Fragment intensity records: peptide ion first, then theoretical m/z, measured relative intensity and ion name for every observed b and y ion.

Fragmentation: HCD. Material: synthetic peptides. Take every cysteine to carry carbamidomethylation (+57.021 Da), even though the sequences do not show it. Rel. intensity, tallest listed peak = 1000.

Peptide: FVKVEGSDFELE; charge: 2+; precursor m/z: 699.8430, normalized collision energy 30
148.060 | 646 = y1
247.144 | 132 = b2
261.145 | 1000 = y2
375.239 | 61 = b3
390.187 | 44 = y3
431.719 | 74 = b8(2+)
474.307 | 164 = b4
505.253 | 75 = b9(2+)
569.774 | 81 = b10(2+)
603.350 | 173 = b5
626.309 | 25 = y11(2+)
626.316 | 25 = b11(2+)
660.372 | 44 = b6
747.404 | 61 = b7
862.430 | 424 = b8
1009.499 | 217 = b9
1138.542 | 691 = b10
1152.542 | 119 = y10
1251.610 | 66 = y11
1251.626 | 66 = b11

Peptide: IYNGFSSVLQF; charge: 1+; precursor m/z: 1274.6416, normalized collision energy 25
277.155 | 29 = b2
294.145 | 225 = y2
391.198 | 74 = b3
407.229 | 179 = y3
448.219 | 105 = b4
506.297 | 67 = y4
593.329 | 102 = y5
595.287 | 317 = b5
680.361 | 236 = y6
682.320 | 265 = b6
769.352 | 256 = b7
827.430 | 55 = y7
868.420 | 1000 = b8
884.451 | 122 = y8
981.504 | 823 = b9
998.494 | 271 = y9
1109.563 | 609 = b10
1161.557 | 35 = y10

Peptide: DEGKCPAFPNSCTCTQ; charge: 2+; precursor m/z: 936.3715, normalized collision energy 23
147.076 | 66 = y1
245.077 | 10 = b2
248.124 | 125 = y2
302.098 | 9 = b3
408.155 | 70 = y3
430.193 | 59 = b4
509.202 | 34 = y4
590.224 | 193 = b5
669.233 | 39 = y5
687.277 | 20 = b6
732.798 | 11 = b13(2+)
756.265 | 50 = y6
758.314 | 206 = b7
785.826 | 15 = y13(2+)
812.813 | 22 = b14(2+)
814.337 | 96 = y14(2+)
863.337 | 72 = b15(2+)
905.382 | 901 = b8
967.361 | 1000 = y8
1002.435 | 21 = b9
1114.429 | 183 = y9
1116.478 | 45 = b10
1185.466 | 15 = y10
1203.510 | 28 = b11
1282.519 | 94 = y11
1363.541 | 21 = b12
1442.550 | 26 = y12
1464.588 | 22 = b13

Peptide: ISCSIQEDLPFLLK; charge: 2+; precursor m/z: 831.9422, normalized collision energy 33
147.113 | 200 = y1
201.123 | 269 = b2
260.197 | 316 = y2
361.154 | 202 = b3
373.281 | 218 = y3
448.186 | 210 = b4
520.349 | 72 = y4
551.811 | 18 = y9(2+)
561.270 | 45 = b5
608.353 | 7 = y10(2+)
617.402 | 1000 = y5
689.329 | 22 = b6
730.486 | 291 = y6
731.884 | 16 = y12(2+)
775.400 | 2 = y13(2+)
818.371 | 15 = b7
845.513 | 208 = y7
933.398 | 42 = b8
974.556 | 320 = y8
1046.482 | 23 = b9
1102.614 | 454 = y9
1215.698 | 162 = y10
1290.604 | 11 = b11
1302.730 | 201 = y11
1403.688 | 5 = b12
1462.761 | 43 = y12
1549.793 | 40 = y13